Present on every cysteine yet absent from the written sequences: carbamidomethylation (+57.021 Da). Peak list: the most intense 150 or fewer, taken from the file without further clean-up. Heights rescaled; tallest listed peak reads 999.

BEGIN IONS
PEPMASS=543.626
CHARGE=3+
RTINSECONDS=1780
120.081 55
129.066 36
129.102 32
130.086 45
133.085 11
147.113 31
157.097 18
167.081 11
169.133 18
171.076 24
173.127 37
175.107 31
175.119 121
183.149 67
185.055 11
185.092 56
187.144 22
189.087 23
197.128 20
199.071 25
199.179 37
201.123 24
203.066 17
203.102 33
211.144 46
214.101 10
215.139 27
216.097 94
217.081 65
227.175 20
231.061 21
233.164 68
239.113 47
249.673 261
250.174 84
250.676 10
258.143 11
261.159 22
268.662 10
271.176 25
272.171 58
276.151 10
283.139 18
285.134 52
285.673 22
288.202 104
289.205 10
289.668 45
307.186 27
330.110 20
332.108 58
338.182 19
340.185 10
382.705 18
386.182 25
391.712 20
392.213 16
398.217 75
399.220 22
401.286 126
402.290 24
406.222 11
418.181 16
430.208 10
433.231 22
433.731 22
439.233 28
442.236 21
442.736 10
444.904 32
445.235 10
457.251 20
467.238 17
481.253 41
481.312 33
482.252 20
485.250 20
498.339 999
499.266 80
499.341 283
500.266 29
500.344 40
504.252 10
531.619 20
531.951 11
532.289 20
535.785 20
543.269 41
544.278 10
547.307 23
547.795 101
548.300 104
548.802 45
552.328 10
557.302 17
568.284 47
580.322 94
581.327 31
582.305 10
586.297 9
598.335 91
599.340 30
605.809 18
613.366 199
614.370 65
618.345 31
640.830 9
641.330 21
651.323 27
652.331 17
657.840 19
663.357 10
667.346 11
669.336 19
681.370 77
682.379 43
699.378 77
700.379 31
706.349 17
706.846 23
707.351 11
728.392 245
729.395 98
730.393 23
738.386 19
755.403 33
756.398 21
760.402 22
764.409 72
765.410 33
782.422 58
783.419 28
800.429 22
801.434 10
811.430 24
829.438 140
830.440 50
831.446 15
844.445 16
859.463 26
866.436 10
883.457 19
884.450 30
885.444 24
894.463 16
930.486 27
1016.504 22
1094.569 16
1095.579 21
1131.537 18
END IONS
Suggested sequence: IFHTVTTTDDPIIR (99%)
Modified residues: none; Share of listed intensity explained: 72%; Cleavages seen: 12 of 13; Protein's organism: Nezara viridula; Residues the ladder does not order: I1-F2
Peak assignments:
imm F	120.081
int TV-28	173.127
int TT-28	175.107
y1	175.119
int PI-28	183.149
int TT-18	185.092
int TD-28	189.087
int TD-18	199.071
int II-28	199.179
int TV	201.123
int DD-28	203.066
int TT	203.102
int PI	211.144
int TD	217.081
int II	227.175
int DD	231.061
a2	233.164
int HT	239.113
y4^2+	249.673
y4^2+ 13C	250.174
y4^2+ 13C2	250.676
b2	261.159
y2-17	271.176
int FH	285.134
y2	288.202
y2 13C	289.205
y5^2+	307.186
int TDD	332.108
int HTV	338.182
int FHT	386.182
b7-18^2+	391.712
b7-18^2+ 13C	392.213
b3	398.217
b3 13C	399.220
y3	401.286
y3 13C	402.290
y7-18^2+	406.222
b8-18^2+	442.236
b8-18^2+ 13C	442.736
b4-18	481.253
y4-17	481.312
b4-18 13C	482.252
int FHTV	485.250
y4	498.339
b4	499.266
y4 13C	499.341
b4 13C	500.266
y4 13C2	500.344
b5-18	580.322
b5-18 13C	581.327
b5	598.335
b5 13C	599.340
y5	613.366
y5 13C	614.370
b6-18	681.370
b6-18 13C	682.379
b6	699.378
b6 13C	700.379
y6	728.392
y6 13C	729.395
y6 13C2	730.393
b7-18	782.422
b7-18 13C	783.419
b7	800.429
b7 13C	801.434
y7-18	811.430
y7	829.438
y7 13C	830.440
y7 13C2	831.446
b8-18	883.457
y8	930.486
b9	1016.504
b10	1131.537

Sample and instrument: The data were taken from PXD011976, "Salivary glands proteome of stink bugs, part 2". The sample comes from Nezara viridula. Experimental condition: material: salivary glands; sex and stage: mature female; extract: soluble protein extract, trypsin digest. Proteins were proteolysed with trypsin. Acquisition was done on Q Exactive Plus.